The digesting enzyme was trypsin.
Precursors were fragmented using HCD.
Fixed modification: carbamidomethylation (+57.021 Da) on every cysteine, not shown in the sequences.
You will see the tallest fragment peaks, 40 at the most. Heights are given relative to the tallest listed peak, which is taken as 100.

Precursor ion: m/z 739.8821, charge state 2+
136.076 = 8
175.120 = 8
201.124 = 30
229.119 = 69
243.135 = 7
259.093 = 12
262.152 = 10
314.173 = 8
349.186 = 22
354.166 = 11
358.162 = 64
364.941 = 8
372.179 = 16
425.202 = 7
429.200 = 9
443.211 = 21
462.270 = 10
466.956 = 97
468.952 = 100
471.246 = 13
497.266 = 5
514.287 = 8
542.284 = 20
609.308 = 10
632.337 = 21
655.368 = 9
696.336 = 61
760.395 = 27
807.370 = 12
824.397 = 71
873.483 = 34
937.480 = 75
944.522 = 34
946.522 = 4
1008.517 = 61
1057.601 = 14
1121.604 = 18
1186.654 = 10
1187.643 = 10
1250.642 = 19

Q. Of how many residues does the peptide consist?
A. Peptide length = 13 residues.

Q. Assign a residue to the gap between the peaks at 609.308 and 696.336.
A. The spacing of 87.028 matches serine (S), whose residue mass is 87.032.

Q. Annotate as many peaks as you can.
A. 175.120 y1, 201.124 a2, 229.119 b2, 243.135 int. EL, 259.093 int. EE, 262.152 y2, 314.173 int. ELA, 349.186 y3, 354.166 int. EEL-H2O, 358.162 b3, 372.179 int. EEL, 462.270 y4, 471.246 b4, 514.287 a5, 542.284 b5, 609.308 y5, 632.337 y6-CH4SO, 655.368 b6, 696.336 y6, 760.395 y7-CH4SO, 807.370 y7-NH3, 824.397 y7, 873.483 y8-CH4SO, 937.480 y8, 944.522 y9-CH4SO, 1008.517 y9, 1057.601 y10-CH4SO, 1121.604 y10, 1186.654 y11-CH4SO, 1250.642 y11

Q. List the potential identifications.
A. VEELALQSM(+15.99)ISSR
Probability: 99%

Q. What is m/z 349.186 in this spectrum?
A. The ion observed at m/z 349.186 is y3. It represents the last 3 residues (SSR), charge 1+.

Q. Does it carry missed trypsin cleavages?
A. No.